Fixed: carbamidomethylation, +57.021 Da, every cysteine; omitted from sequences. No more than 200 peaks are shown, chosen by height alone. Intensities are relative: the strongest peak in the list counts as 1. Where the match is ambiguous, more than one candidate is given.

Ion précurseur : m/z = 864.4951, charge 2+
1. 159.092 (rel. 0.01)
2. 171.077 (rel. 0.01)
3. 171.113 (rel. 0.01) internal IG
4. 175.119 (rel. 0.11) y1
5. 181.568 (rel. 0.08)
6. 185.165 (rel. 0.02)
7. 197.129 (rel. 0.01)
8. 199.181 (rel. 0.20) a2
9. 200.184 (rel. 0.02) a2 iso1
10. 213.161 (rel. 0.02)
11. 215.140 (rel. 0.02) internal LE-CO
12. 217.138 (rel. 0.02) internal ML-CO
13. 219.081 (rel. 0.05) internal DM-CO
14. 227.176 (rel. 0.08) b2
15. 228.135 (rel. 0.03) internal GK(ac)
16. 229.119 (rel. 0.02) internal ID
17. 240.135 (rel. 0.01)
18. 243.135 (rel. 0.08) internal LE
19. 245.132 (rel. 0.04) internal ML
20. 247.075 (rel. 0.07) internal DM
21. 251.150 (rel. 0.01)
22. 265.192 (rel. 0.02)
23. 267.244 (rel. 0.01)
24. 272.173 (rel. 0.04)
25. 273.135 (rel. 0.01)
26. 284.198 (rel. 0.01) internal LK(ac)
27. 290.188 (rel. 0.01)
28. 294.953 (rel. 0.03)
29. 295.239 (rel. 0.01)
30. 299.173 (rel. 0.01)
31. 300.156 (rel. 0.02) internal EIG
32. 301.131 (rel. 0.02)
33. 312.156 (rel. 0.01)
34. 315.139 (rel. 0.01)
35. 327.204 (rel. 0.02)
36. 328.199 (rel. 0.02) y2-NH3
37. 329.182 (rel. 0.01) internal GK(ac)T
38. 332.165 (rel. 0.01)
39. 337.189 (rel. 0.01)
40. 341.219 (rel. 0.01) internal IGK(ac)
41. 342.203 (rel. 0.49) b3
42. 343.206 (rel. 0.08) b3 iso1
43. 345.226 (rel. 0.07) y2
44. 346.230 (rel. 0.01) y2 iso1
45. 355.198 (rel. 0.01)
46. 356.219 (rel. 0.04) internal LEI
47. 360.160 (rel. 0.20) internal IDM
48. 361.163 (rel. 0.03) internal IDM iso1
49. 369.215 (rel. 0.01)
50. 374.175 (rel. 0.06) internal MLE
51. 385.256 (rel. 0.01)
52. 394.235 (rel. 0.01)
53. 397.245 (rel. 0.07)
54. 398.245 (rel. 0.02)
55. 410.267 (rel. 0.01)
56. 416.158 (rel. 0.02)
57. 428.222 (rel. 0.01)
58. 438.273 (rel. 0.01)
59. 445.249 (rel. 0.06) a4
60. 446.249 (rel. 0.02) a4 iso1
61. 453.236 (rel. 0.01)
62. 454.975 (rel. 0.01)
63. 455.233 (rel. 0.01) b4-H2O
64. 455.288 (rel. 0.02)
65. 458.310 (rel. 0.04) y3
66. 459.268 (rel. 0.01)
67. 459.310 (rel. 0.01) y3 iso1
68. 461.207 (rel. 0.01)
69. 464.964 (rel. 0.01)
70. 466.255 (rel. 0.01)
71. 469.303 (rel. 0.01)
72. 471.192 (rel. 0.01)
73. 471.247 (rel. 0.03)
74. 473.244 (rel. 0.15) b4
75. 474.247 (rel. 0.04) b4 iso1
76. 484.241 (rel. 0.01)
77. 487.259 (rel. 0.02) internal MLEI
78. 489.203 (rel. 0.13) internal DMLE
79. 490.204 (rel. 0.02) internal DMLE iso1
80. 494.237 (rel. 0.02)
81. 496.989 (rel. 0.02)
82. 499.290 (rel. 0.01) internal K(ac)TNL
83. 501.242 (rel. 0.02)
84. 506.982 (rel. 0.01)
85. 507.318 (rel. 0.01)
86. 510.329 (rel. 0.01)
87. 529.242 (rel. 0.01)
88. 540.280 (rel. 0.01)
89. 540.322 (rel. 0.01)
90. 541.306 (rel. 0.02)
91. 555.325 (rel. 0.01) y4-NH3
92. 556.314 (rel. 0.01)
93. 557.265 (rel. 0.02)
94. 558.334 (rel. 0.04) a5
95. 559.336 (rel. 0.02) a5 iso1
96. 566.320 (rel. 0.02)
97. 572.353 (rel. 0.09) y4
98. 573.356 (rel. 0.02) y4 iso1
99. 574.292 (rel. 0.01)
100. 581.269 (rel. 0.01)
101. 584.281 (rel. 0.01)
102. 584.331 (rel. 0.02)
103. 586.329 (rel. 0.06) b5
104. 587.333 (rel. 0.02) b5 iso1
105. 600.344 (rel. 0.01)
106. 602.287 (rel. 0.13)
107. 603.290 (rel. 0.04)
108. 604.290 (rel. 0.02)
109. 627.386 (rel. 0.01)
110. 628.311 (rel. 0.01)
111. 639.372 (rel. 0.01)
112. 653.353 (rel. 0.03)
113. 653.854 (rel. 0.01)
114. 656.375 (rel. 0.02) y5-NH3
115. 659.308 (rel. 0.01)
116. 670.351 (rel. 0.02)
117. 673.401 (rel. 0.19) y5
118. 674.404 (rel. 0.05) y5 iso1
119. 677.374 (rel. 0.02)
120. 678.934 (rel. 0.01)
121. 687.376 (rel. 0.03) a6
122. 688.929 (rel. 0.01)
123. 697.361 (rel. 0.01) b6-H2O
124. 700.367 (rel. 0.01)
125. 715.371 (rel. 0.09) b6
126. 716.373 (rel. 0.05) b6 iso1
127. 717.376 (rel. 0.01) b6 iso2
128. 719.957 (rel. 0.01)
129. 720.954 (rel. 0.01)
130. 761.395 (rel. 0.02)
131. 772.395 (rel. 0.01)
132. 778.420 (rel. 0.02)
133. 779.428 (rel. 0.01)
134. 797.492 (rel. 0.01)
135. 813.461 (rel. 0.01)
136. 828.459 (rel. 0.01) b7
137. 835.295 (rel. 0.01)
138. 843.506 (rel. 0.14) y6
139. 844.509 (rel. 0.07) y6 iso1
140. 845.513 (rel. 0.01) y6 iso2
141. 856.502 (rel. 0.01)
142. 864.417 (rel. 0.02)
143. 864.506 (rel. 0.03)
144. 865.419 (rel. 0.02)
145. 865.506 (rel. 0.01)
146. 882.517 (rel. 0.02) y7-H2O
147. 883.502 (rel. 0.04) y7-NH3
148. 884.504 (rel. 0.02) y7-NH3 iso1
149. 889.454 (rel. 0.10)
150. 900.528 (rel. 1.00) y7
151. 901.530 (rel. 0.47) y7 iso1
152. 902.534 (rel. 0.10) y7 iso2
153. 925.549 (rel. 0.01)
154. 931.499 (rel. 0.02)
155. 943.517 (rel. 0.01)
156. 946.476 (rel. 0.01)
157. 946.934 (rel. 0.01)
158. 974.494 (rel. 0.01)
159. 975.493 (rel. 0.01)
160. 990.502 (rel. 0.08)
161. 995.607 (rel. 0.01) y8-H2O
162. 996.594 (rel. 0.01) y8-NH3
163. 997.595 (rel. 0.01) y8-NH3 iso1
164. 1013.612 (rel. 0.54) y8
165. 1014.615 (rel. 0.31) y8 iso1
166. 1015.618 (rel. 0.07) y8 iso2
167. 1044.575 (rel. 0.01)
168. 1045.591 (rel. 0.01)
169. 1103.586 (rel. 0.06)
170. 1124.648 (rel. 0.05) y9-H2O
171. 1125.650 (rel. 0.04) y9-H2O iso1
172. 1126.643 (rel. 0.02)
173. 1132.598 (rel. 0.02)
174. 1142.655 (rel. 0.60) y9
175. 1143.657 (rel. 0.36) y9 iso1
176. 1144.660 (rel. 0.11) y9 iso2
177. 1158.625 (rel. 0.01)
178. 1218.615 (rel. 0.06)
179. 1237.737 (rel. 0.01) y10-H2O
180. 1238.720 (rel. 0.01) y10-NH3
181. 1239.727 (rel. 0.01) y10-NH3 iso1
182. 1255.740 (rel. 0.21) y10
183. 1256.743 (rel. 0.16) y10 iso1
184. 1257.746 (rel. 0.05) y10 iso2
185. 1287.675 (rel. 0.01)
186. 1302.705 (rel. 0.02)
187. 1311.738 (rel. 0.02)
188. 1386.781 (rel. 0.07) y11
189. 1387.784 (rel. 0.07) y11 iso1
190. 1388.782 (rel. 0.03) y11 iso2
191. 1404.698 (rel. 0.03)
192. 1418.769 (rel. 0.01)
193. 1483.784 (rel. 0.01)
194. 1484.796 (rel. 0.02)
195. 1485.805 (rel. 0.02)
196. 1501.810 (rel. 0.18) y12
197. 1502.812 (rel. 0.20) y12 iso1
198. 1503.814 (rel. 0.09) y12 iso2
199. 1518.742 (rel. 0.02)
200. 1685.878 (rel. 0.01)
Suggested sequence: LIDMLEIGK(ac)TNLK(ac)R, probability 0.90
Molecular formula: C76H134N20O23S; Monoisotopic mass: 1726.9651 Da; Precursor mass error: +6.1 ppm; Intensity explained: 79%; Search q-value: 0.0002; Protein match: ATP-dependent RNA helicase DBP2 (DBP2, P24783); Position in protein: 247-260; Residues the ladder does not order: none

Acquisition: organism=Saccharomyces cerevisiae. Conditions of this sample: material: cells; medium: medium lacking leucine and uracil. Enzyme: trypsin. MS instrument: Orbitrap Eclipse | fragmentation: HCD.